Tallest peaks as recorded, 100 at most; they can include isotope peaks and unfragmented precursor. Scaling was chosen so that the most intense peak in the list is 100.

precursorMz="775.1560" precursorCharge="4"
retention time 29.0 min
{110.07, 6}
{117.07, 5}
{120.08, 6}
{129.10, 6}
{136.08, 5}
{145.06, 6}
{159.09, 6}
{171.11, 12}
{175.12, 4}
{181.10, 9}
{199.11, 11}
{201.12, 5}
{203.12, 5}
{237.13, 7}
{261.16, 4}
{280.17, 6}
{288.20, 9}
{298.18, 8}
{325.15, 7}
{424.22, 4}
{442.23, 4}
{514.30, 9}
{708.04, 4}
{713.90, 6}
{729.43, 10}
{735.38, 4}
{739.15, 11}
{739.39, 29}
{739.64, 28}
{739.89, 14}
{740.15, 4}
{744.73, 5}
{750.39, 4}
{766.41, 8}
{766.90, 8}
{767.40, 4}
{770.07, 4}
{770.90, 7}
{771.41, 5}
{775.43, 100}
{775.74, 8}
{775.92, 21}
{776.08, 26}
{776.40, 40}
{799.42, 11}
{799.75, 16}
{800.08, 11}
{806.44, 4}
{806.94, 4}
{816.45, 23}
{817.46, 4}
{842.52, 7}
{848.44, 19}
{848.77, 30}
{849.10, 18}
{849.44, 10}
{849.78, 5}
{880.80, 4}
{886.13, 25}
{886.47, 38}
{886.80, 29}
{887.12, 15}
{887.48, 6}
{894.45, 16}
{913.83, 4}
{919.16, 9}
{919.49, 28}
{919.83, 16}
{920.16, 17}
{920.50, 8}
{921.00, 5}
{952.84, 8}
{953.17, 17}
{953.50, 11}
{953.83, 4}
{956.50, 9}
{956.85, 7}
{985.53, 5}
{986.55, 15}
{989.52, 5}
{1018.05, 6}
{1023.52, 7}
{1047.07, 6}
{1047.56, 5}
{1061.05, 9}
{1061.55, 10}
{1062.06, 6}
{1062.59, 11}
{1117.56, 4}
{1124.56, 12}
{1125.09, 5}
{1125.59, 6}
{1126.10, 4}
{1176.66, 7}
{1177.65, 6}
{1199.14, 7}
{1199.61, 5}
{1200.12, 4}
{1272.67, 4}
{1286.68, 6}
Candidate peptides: {"GSPTVLFFQSGHEVGQHLNGYISKPEIR": "very strong, 99%"}
Modified residues: none; Elemental formula: C140H213N39O41; Calculated mass: 3096.5781 Da; Error: +5.4 ppm; Bonds covered: 19 of 27; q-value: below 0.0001; Source protein: Thioredoxin reductase (DEACI_2033, A0A8S0Y3M4); Protein positions: 72-99; Species: Acididesulfobacillus acetoxydans; Order not shown by the fragments: G1-S2, S10-H12, E13-V14, G15-Q16, H17-L18, G20-Y21, S23-K24
What each peak is: imm(H) at 110.07 | a2 at 117.07 | imm(F) at 120.08 | imm(Y) at 136.08 | b2 at 145.06 | y1 at 175.12 | PTV-H2O internal at 280.17 | y2 at 288.20 | PTV internal at 298.18 | b4-H2O at 325.15 | b5-H2O at 424.22 | b5 at 442.23 | y4 at 514.30 | y12^2 at 713.90 | y6 at 729.43 | y20^3 at 750.39 | parent-NH3^4 at 770.90 | y21^3 at 799.42 | y21^3 iso1 at 799.75 | y21^3 iso2 at 800.08 | y14^2 at 806.44 | y14^2 iso1 at 806.94 | y7 at 842.52 | y22^3 at 848.44 | y23^3 at 886.13 | y23^3 iso1 at 886.47 | y23^3 iso2 at 886.80 | y23^3 iso3 at 887.12 | b25^3 at 894.45 | y24^3 at 919.16 | y24^3 iso1 at 919.49 | y24^3 iso2 at 919.83 | y24^3 iso3 at 920.16 | y16^2 at 920.50 | y25^3 at 952.84 | y25^3 iso1 at 953.17 | y25^3 iso2 at 953.50 | y25^3 iso3 at 953.83 | y19^2 at 1061.05 | y19^2 iso1 at 1061.55 | y19^2 iso2 at 1062.06 | y9 at 1062.59 | y20^2 at 1125.09 | y20^2 iso1 at 1125.59 | y20^2 iso2 at 1126.10 | y10 at 1176.66

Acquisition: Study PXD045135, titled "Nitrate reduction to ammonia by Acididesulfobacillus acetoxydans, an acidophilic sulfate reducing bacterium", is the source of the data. Sampled organism(s): Acididesulfobacillus acetoxydans. Experimental condition: strain: DSM 29876; material: cells; medium: anoxic basal medium with glycerol and yeast extract; time: mid-exponential phase; treatment: nitrate as electron acceptor (20 mM nitrate). Protein cleavage by trypsin. Acquisition: HCD on Orbitrap Exploris 480.